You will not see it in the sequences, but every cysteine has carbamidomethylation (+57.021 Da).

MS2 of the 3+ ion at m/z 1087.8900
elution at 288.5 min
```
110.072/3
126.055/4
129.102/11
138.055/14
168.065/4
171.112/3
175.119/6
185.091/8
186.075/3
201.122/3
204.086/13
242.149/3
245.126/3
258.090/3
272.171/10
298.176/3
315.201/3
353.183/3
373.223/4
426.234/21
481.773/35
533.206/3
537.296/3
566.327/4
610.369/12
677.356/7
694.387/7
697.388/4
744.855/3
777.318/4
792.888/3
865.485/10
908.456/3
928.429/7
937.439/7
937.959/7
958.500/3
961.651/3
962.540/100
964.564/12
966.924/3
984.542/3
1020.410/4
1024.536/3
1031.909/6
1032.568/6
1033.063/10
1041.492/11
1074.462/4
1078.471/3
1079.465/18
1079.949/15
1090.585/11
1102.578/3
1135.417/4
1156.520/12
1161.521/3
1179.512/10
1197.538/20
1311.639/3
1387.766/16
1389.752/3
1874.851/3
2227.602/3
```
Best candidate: TPSTSPSLHDSSPPPLSGQPSLQPPASPQLPR at M+1 - probable
PTMs: none | Explained intensity: 61% | Protein's organism: Homo sapiens | Precursor neutral mass: 3260.648 Da (M+1 peak)
Explained peaks:
175.119 → y1 +R
272.171 → y2 +P
610.369 → y5 +PQL
697.388 → y6 +S
865.485 → y8 +PA
962.540 → y9 +P
481.773 → y9++
1090.585 → y10 +Q
1387.766 → y13 +PSL
694.387 → y13++
1032.568 → y20++
908.456 → b9
1197.538 → b12 +DSS
744.855 → b15++ +PPP
937.439 → b19++
537.296 → y10-NH3++
1179.512 → b12-H2O
928.429 → b19-H2O++
171.112 → a2
185.091 → PS internal
201.122 → SL internal
242.149 → LQ internal
298.176 → PSL internal
353.183 → PPAS internal
426.234 → QPSL internal
110.072 → immonium H
1033.063 → y20++ 13C

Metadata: Organism of origin: Homo sapiens. Conditions of this sample: material: ejaculated spermatozoa. Peptides were generated by digestion with trypsin. Fragmented by HCD.